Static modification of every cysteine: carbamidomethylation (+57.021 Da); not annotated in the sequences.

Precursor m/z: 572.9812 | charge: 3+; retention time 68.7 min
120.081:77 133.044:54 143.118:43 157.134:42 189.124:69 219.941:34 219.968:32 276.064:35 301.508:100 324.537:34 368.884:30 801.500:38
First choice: IAPGETLIFVCDLVAV - 0.60
Observed mass: 1715.922 Da
Labelled peaks: y2+ +AV = 189.124; a2+ = 157.134; imm. F = 120.081; imm. C(cam) = 133.044

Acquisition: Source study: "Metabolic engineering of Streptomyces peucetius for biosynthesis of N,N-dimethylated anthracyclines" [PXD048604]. Species sampled: Streptomyces peucetius subsp. caesius. enzyme=trypsin. Mass spectrometer: Q Exactive HF. Fragmentation method: HCD.